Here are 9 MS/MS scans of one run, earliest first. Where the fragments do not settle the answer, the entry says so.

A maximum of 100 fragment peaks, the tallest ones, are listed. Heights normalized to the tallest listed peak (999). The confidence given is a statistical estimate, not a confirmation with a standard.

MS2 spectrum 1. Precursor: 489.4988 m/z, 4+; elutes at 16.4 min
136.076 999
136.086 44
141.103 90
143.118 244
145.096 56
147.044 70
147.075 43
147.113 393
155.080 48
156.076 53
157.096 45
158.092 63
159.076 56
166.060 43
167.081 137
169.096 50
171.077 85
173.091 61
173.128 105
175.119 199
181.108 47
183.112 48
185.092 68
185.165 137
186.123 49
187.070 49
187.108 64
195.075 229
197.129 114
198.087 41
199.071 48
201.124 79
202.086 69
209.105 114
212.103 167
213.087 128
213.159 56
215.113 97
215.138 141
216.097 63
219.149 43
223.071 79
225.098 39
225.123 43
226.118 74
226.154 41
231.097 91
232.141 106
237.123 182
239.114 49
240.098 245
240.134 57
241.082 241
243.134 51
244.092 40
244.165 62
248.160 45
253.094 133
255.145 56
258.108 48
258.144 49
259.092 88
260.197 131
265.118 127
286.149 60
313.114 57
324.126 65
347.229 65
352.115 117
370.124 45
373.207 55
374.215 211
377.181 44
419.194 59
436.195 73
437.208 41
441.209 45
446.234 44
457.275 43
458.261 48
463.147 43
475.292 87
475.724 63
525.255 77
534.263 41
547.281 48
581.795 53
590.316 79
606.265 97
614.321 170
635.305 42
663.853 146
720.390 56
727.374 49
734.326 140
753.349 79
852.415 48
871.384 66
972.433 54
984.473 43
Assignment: EQEEIVTK[Methyl]EQHDQSLK (prob. 75%); or EQEEIVTKE[Methyl]QHDQSLK (prob. 10%); or anything else (prob. 15%)
The peaks do not settle the modification site.
Observed mass: 1953.966 Da
Fragment ions (first sequence): 147.11 = y1, 240.10 = b2-H2O, 241.08 = b2-NH3, 243.13 = y6³⁺, 258.11 = b2, 260.20 = y2, 347.23 = y3, 370.12 = b3-NH3, 373.21 = internal-TK[Methyl]E, 457.28 = y4-H2O, 458.26 = y4-NH3, 475.29 = y4, 590.32 = y5, 614.32 = y10²⁺, 663.85 = y11²⁺, 720.39 = y12²⁺, 727.37 = y6, 984.47 = y8

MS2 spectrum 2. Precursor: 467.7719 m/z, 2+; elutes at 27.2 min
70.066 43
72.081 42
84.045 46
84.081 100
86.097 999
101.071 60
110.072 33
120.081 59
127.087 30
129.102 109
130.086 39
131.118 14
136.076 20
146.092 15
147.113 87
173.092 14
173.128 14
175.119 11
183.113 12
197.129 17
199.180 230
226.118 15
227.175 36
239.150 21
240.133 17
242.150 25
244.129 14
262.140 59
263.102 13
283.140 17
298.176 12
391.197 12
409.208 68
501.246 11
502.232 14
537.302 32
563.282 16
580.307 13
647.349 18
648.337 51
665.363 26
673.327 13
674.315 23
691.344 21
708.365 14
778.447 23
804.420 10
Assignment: [Carbamyl]-LLQKFDK (prob. 60%); or LLQK[Carbamyl]FDK (prob. 30%)
The peaks do not settle the modification site.
Observed mass: 933.529 Da
Fragment ions (first sequence): 84.05 = Q-NH3 immonium, 84.08 = K-NH3 immonium, 86.10 = L/I immonium, 101.07 = Q immonium, 120.08 = F immonium, 129.10 = a1, 130.09 = y1-NH3, 147.11 = y1, 242.15 = internal-LQ, 244.13 = y2-H2O, 262.14 = y2, 263.10 = internal-FD, 391.20 = y3-H2O, 409.21 = y3, 537.30 = y4, 647.35 = y5-H2O, 648.34 = y5-NH3, 665.36 = y5, 778.45 = y6

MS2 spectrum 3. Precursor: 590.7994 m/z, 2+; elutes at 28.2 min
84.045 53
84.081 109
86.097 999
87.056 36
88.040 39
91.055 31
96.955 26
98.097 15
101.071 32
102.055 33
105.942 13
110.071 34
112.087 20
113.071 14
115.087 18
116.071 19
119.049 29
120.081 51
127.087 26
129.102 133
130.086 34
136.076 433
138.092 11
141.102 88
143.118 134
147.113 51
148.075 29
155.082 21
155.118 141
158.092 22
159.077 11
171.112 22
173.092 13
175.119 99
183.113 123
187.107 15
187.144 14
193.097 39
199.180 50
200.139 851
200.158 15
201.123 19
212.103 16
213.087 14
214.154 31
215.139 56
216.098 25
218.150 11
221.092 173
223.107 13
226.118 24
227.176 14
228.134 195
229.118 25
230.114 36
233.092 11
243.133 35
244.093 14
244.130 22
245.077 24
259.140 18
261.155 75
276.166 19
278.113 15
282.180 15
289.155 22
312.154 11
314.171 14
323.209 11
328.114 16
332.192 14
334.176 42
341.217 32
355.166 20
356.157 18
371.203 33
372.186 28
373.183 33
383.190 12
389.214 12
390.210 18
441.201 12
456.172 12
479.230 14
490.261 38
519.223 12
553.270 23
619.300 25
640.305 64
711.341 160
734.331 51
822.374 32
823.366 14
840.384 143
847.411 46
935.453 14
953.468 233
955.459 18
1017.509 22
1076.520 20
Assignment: YGLLDETQNK (prob. 90%)
Observed mass: 1179.584 Da
Fragment ions: 84.05 = E-H2O immonium, 84.08 = K-NH3 immonium, 86.10 = L/I immonium, 87.06 = N immonium, 88.04 = D immonium, 101.07 = Q immonium, 102.06 = E immonium, 129.10 = y1-H2O, 130.09 = y1-NH3, 136.08 = Y immonium, 147.11 = y1, 193.10 = a2, 221.09 = b2, 244.13 = y2-NH3, 261.16 = y2, 334.18 = b3, 371.20 = y3-H2O, 372.19 = y3-NH3, 389.21 = y3, 490.26 = y4, 619.30 = y5, 734.33 = y6, 847.41 = y7
Further peaks fit a co-eluting peptide: NILEASYNTR (2+, m/z 590.80): 175.12 = y1, 228.13 = b2, 276.17 = y2, 341.22 = b3, 390.21 = y3, 553.27 = y4, 640.31 = y5, 711.34 = y6, 840.38 = y7, 953.47 = y8

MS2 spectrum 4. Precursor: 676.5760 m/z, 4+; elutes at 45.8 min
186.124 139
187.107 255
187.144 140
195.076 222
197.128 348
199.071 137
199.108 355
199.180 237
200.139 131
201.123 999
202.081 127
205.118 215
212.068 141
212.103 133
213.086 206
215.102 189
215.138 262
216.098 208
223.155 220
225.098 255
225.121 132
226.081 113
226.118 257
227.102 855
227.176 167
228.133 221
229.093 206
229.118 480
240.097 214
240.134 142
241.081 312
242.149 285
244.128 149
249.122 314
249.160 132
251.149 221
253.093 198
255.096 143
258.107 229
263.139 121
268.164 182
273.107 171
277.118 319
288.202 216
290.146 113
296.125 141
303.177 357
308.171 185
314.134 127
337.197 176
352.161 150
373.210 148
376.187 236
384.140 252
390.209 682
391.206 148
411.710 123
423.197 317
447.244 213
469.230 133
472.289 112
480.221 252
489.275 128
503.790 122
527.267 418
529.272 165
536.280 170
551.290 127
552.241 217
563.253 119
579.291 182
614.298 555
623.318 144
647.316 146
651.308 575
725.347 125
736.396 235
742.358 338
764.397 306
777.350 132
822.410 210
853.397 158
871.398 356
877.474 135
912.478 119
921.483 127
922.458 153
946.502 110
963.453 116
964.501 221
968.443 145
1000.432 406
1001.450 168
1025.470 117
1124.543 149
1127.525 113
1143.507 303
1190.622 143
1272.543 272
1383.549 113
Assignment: VEDGLHIISPELQEE[Methyl]EEQSHSQR (prob. 75%); or VEDGLHIISPELQE[Methyl]EEEQSHSQR (prob. 10%); or VEDGLHIISPELQEEE[Methyl]EQSHSQR (prob. 5%)
The peaks do not settle the modification site.
Observed mass: 2702.275 Da
Fragment ions (first sequence): 201.12 = a2, 229.12 = b2, 296.13 = internal-SPE-H2O, 303.18 = y2, 308.17 = internal-GLH, 314.13 = internal-SPE, 390.21 = y3, 423.20 = internal-DGLH, 527.27 = y4, 563.25 = y9-H2O²⁺, 614.30 = y5, 651.31 = b6, 736.40 = a7, 742.36 = y6, 764.40 = b7, 853.40 = y7-H2O, 871.40 = y7, 877.47 = b8, 946.50 = b9-H2O, 964.50 = b9, 1000.43 = y8, 1143.51 = y9, 1272.54 = y10

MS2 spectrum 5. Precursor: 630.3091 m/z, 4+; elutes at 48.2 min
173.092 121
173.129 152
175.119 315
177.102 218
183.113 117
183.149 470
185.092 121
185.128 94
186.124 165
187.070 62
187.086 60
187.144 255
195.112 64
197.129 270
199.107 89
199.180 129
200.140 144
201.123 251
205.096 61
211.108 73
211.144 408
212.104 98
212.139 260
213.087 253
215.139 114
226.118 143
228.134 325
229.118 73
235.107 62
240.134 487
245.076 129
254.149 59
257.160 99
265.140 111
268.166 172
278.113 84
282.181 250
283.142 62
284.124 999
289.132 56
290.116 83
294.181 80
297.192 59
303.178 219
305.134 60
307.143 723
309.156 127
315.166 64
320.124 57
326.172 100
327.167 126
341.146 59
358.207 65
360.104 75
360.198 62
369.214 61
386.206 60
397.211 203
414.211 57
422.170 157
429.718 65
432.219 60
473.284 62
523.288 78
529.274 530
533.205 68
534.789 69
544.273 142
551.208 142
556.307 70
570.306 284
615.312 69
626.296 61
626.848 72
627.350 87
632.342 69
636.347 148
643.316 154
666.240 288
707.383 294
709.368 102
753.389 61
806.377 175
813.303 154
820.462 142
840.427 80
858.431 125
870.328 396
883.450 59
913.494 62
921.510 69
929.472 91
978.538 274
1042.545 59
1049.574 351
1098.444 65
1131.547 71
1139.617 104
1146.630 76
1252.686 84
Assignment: AK[Carbamidomethyl]TADAKDPLAIPADLGFDEDC[Carbamidomethyl]K (prob. 50%); or [Carbamidomethyl]-AKTADAKDPLAIPADLGFDEDC[Carbamidomethyl]K (prob. 20%); or anything else (prob. 30%)
The peaks do not settle the modification site.
Observed mass: 2517.207 Da
Fragment ions (first sequence): 240.13 = b2-NH3, 257.16 = b2, 282.18 = internal-PLA, 284.12 = internal-PAD, 289.13 = y2-H2O, 290.12 = y2-NH3, 307.14 = y2, 315.17 = internal-DAK, 320.12 = internal-GFD, 326.17 = internal-DPL, 358.21 = b3, 360.10 = internal-DED, 386.21 = internal-ADAK, 397.21 = internal-DPLA, 422.17 = y3, 429.72 = b8²⁺, 533.21 = y4-H2O, 534.79 = b10²⁺, 544.27 = b5, 551.21 = y4, 570.31 = b11²⁺, 615.31 = b6, 626.85 = b12²⁺, 627.35 = b12²⁺ 13C, 666.24 = y5, 813.30 = y6, 840.43 = b8-H2O, 858.43 = b8, 870.33 = y7, 1098.44 = y9, 1139.62 = b11, 1252.69 = b12

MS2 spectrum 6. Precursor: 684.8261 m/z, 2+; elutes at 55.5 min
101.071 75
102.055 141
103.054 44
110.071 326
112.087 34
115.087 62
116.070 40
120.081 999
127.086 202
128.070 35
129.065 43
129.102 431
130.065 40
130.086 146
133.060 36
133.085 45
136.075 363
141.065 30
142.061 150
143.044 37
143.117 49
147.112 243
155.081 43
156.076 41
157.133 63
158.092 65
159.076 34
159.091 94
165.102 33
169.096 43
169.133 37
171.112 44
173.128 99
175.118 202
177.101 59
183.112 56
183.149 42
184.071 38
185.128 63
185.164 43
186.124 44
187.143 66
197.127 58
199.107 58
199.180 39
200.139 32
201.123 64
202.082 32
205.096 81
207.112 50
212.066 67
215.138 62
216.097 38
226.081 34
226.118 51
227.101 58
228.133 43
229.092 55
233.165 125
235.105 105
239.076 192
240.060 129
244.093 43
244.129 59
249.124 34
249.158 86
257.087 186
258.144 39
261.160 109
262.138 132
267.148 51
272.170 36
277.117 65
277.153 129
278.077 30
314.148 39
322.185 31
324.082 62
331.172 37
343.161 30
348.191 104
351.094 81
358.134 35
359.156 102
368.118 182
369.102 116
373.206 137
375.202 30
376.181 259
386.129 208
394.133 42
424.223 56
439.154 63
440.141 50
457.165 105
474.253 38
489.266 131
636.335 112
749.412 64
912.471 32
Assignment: [Formyl]-NNEAYLFINDK (prob. 75%); or anything else (prob. 25%)
Observed mass: 1367.638 Da
Fragment ions: 102.06 = E immonium, 120.08 = F immonium, 129.10 = y1-H2O, 130.09 = y1-NH3, 136.08 = Y immonium, 143.04 = b1, 147.11 = y1, 200.14 = internal-IN-CO, 207.11 = internal-AY-CO, 216.10 = internal-NE-CO, 226.08 = internal-NE-H2O, 228.13 = internal-IN, 229.09 = a2, 233.17 = internal-LF-CO, 235.11 = internal-AY, 239.08 = b2-H2O, 240.06 = b2-NH3, 244.09 = internal-NE, 244.13 = y2-H2O, 249.16 = internal-YL-CO, 257.09 = b2, 261.16 = internal-LF, 262.14 = y2, 277.15 = internal-YL, 343.16 = internal-IND, 348.19 = internal-AYL, 358.13 = a3, 359.16 = y3-NH3, 368.12 = b3-H2O, 369.10 = b3-NH3, 375.20 = internal-FIN, 376.18 = y3, 386.13 = b3, 424.22 = internal-YLF, 439.15 = b4-H2O, 440.14 = b4-NH3, 457.17 = b4, 489.27 = y4, 636.34 = y5, 749.41 = y6, 912.47 = y7

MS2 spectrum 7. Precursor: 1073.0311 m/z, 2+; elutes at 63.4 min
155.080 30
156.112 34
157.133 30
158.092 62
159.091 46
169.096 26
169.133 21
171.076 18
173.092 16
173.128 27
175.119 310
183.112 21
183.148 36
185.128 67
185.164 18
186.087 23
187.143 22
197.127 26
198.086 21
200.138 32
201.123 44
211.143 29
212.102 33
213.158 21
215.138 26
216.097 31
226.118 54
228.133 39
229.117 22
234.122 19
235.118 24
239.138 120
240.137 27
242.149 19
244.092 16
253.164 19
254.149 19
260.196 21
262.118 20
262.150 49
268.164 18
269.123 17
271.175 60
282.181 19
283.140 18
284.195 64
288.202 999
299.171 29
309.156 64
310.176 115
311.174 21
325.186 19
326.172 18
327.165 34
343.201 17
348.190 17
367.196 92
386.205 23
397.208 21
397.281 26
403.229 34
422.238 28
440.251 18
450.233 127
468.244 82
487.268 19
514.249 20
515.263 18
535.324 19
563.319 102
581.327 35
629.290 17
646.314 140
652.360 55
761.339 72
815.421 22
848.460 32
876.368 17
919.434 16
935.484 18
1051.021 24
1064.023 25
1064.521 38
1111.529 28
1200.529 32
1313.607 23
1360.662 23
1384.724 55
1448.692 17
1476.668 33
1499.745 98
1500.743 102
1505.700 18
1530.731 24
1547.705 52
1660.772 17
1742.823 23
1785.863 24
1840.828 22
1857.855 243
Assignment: [Formyl]-LPAGTIAYLANRDDNEDLR (prob. 90%)
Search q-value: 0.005 | Observed mass: 2144.048 Da
Fragment ions: 157.13 = internal-IA-CO, 158.09 = y1-NH3, 169.10 = internal-PA, 175.12 = y1, 185.13 = internal-IA, 186.09 = internal-AN, 187.14 = internal-TI-CO, 197.13 = internal-TI-H2O, 201.12 = internal-DL-CO, 211.14 = a2, 215.14 = internal-TI, 216.10 = internal-NE-CO, 226.12 = internal-PAG, 229.12 = internal-DL, 239.14 = b2, 244.09 = internal-NE, 271.18 = y2-NH3, 282.18 = a3, 288.20 = y2, 299.17 = internal-LAN, 310.18 = b3, 327.17 = internal-PAGT, 348.19 = internal-IAY, 367.20 = b4, 386.21 = y3-NH3, 403.23 = y3, 440.25 = a5, 450.23 = b5-H2O, 468.24 = b5, 563.32 = b6-H2O, 581.33 = b6, 629.29 = y5-NH3, 646.31 = y5, 652.36 = b7, 761.34 = y6, 815.42 = b8, 876.37 = y7, 1064.02 = precursor-H2O²⁺, 1064.52 = precursor-NH3²⁺, 1200.53 = y10-NH3, 1313.61 = y11-NH3, 1384.72 = b13, 1476.67 = y12-NH3, 1499.75 = b14, 1500.74 = b14 13C, 1547.71 = y13-NH3, 1660.77 = y14-NH3, 1742.82 = b16, 1840.83 = b17-NH3, 1857.86 = b17

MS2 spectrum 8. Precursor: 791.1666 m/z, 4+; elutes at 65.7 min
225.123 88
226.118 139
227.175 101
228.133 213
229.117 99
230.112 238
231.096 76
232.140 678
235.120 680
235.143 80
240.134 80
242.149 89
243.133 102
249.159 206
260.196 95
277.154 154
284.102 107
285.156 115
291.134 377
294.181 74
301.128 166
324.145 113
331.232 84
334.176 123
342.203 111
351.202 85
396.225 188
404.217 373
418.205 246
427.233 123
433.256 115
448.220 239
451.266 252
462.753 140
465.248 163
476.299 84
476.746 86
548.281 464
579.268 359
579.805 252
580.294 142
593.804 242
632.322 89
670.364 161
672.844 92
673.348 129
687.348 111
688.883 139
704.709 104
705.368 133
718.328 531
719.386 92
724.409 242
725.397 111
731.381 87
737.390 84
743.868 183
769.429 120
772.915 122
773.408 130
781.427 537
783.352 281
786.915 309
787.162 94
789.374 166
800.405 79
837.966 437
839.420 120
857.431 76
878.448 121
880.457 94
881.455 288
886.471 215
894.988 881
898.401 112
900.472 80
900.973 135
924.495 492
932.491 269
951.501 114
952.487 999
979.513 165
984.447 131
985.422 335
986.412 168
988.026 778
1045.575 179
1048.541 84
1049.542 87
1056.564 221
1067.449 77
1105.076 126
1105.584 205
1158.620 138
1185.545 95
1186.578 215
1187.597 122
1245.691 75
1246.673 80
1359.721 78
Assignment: LYRN[Deamidated]GIYAPHWNINANSLLYVIRGEGR isolated at M+1 (prob. 90%)
Observed mass: 3160.637 Da (M+1 peak)
Fragment ions: 227.18 = internal-LL, 228.13 = internal-NI, 232.14 = y2, 235.12 = internal-PH, 249.16 = a2, 277.15 = b2, 301.13 = internal-WN, 324.15 = internal-HW, 334.18 = internal-GIY, 418.21 = y4, 433.26 = b3, 476.75 = b8²⁺, 548.28 = b4, 593.80 = b10²⁺, 670.36 = y6-NH3, 688.88 = y12²⁺, 704.71 = y18³⁺, 724.41 = y13²⁺, 743.87 = b12²⁺, 769.43 = y7-NH3, 772.92 = y14-NH3²⁺, 781.43 = y14²⁺, 800.41 = b13²⁺, 837.97 = y15²⁺, 857.43 = b14²⁺, 881.46 = b7, 886.47 = y16-NH3²⁺, 894.99 = y16²⁺, 924.50 = a8, 932.49 = y8-NH3, 952.49 = b8, 979.51 = y17-NH3²⁺, 988.03 = y17²⁺, 1045.58 = y9-NH3, 1049.54 = b9, 1056.56 = y18²⁺, 1105.08 = y19²⁺, 1105.58 = y19²⁺ 13C, 1245.69 = y11-NH3, 1359.72 = y12-NH3

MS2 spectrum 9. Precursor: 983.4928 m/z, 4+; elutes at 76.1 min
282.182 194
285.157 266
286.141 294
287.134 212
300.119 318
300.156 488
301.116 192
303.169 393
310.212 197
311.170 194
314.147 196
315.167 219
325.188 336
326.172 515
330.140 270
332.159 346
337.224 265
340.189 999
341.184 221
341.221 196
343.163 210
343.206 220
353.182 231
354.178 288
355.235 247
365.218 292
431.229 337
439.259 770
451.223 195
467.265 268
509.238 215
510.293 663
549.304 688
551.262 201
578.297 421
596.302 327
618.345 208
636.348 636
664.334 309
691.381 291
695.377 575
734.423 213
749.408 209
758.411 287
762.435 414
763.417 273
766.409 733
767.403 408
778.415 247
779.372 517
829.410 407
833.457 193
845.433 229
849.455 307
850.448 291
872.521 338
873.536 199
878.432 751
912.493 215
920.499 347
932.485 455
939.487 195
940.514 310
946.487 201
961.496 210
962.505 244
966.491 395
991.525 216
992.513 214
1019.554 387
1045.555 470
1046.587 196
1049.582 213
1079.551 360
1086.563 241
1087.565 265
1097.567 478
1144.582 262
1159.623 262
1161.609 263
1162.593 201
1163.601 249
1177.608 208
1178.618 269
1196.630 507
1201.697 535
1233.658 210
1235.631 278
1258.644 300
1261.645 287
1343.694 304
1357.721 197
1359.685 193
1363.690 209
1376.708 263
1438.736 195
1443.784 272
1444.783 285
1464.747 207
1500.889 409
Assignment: AGQPIEVAPSFVFLASNQC[Carbamidomethyl]SSYITGQVLHPN[Deamidated]GGTVVNA (prob. 75%); or anything else (prob. 25%)
Observed mass: 3929.942 Da
Fragment ions: 285.16 = y3-H2O, 286.14 = y3-NH3, 287.13 = internal-TGQ, 300.16 = internal-EVA, 303.17 = y3, 315.17 = internal-GGTV, 330.14 = internal-SNQ, 332.16 = internal-PSF, 340.19 = internal-PIE, 341.22 = internal-QVL, 354.18 = b4, 431.23 = internal-PSFV, 439.26 = internal-PIEV, 451.22 = internal-SSYI, 467.27 = b5, 510.29 = internal-PIEVA, 578.30 = b6-H2O, 596.30 = b6, 691.38 = internal-PSFVFL, 695.38 = b7, 766.41 = b8, 829.41 = y9, 932.49 = b10-H2O, 1079.55 = y11, 1097.57 = b11, 1161.61 = y12-NH3, 1178.62 = y12, 1196.63 = b12, 1343.69 = b13, 1363.69 = y14, 1464.75 = y15

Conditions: The proteins had been digested by trypsin. Peptides were fragmented with HCD.